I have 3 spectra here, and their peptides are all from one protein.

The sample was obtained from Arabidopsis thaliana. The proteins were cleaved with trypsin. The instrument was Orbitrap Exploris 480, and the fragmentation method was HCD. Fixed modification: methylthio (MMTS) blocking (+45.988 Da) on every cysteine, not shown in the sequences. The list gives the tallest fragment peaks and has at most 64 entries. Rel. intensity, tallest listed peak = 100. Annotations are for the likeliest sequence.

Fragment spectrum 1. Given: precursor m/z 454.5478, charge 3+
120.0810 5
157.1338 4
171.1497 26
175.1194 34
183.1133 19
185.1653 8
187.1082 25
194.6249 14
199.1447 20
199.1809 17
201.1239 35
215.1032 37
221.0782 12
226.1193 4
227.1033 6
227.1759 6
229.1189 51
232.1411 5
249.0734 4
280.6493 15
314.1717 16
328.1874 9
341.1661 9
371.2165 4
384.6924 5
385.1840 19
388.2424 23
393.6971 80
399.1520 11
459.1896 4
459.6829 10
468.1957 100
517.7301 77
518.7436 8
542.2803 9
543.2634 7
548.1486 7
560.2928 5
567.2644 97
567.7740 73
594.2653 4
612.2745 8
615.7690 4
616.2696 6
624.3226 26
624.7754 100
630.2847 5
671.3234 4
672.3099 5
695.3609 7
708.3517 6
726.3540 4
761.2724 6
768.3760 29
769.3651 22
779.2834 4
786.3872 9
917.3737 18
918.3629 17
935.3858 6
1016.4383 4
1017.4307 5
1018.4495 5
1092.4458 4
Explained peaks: 175.1194 y1 +R, 388.2424 y3 +GR, 194.6249 y3++, 560.2928 y5 +GD, 280.6493 y5++, 786.3872 y7 +PE, 393.6971 y7++, 935.3858 y8 +C, 468.1957 y8++, 517.7301 y9++ +V, 567.2644 y10++ +V, 624.7754 y11++ +D, 229.1189 b2 +ID, 328.1874 b3 +V, 594.2653 b11++, 371.2165 y3-NH3, 542.2803 y5-H2O, 543.2634 y5-NH3, 671.3234 y6-H2O, 672.3099 y6-NH3, 768.3760 y7-H2O, 769.3651 y7-NH3, 384.6924 y7-H2O++, 385.1840 y7-NH3++, 917.3737 y8-H2O, 918.3629 y8-NH3, 459.1896 y8-H2O++, 459.6829 y8-NH3++, 1016.4383 y9-H2O, 1017.4307 y9-NH3, 615.7690 y11-H2O++, 616.2696 y11-NH3++, 201.1239 a2, 171.1497 internal-VV-CO, 187.1082 internal-DV-CO, 199.1447 internal-VV, 215.1032 internal-DV, 221.0782 internal-VC-CO, 227.1033 internal-PE, 249.0734 internal-VC, 314.1717 internal-DVV, 399.1520 internal-PEGD, 612.2745 internal-PEGDGR
Sequences that fit:
#1 IDVVCPEGDGRR 0.99

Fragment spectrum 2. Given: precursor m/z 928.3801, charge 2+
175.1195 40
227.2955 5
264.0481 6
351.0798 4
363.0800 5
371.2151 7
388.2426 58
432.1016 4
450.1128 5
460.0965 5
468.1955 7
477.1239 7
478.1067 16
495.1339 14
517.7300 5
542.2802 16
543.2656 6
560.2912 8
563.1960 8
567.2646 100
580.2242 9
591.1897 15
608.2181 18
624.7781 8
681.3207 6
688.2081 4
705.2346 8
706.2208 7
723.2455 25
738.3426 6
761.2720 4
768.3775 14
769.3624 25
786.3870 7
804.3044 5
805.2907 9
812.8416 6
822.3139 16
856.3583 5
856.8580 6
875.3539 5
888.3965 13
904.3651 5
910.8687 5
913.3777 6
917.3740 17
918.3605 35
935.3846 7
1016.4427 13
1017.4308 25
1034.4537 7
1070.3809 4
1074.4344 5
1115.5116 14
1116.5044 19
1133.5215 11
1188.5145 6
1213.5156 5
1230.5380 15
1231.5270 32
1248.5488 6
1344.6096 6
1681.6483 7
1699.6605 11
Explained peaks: 175.1195 y1 +R, 388.2426 y3 +GR, 560.2912 y5 +GD, 786.3870 y7 +PE, 935.3846 y8 +C, 468.1955 y8++, 1034.4537 y9 +V, 517.7300 y9++, 1133.5215 y10 +V, 567.2646 y10++, 1248.5488 y11 +D, 624.7781 y11++, 681.3207 y12++ +I, 738.3426 y13++ +N, 812.8416 y14++ +C, 856.3583 y15++ +S, 495.1339 b5, 608.2181 b6 +I, 723.2455 b7 +D, 822.3139 b8 +V, 1070.3809 b10 +VC, 1681.6483 b16, 371.2151 y3-NH3, 542.2802 y5-H2O, 543.2656 y5-NH3, 768.3775 y7-H2O, 769.3624 y7-NH3, 917.3740 y8-H2O, 918.3605 y8-NH3, 1016.4427 y9-H2O, 1017.4308 y9-NH3, 1115.5116 y10-H2O, 1116.5044 y10-NH3, 1230.5380 y11-H2O, 1231.5270 y11-NH3, 1344.6096 y12-NH3, 363.0800 b4-H2O, 477.1239 b5-H2O, 478.1067 b5-NH3, 591.1897 b6-NH3, 705.2346 b7-H2O, 706.2208 b7-NH3, 804.3044 b8-H2O, 805.2907 b8-NH3, 580.2242 a6, 264.0481 internal-CN, 351.0798 internal-SCN, 856.8580 y15++ isotope
Sequences that fit:
#1 SGSCNIDVVCPEGDGRR 0.99

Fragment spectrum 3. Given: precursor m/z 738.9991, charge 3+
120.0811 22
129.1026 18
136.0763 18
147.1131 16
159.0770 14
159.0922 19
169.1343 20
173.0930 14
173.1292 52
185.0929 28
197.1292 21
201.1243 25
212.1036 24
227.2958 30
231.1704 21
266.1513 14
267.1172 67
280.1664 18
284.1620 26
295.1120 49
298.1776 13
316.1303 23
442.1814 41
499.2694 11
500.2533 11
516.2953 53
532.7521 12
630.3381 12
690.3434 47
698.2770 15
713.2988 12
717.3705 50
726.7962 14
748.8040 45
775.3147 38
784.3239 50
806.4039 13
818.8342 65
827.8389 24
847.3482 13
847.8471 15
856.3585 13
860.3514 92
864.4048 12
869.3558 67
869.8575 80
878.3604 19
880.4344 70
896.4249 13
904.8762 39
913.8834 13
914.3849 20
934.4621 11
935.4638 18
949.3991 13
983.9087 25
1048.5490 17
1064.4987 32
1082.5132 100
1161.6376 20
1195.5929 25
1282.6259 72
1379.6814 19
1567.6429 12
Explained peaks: 231.1704 y2 +IV, 295.1120 b2 +MY, 442.1814 b3 +F, 864.4048 b7, 698.2770 b12++, 748.8040 b13++ +T, 1567.6429 b14 +A, 784.3239 b14++, 827.8389 b15++ +S, 878.3604 b16++ +T, 913.8834 b17++ +A, 949.3991 b18++ +A, 775.3147 b14-H2O++, 818.8342 b15-H2O++, 869.3558 b16-H2O++, 904.8762 b17-H2O++, 983.9087 b19-H2O++, 267.1172 a2, 120.0811 Imm-F, 136.0763 Imm-Y, 869.8575 b16-H2O++ isotope, 914.3849 b17++ isotope
Sequences that fit:
#1 MYFLTAHHCGMGTASTAASIV 0.99

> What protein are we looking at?
Protease 1 (P15636, Achromobacter lyticus).

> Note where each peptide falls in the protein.
SGSCNIDVVCPEGDGRR (208-224), IDVVCPEGDGRR (213-224), MYFLTAHHCGMGTASTAASIV (255-275).

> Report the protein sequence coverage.
Coverage: 38 of 653 residues, 6%.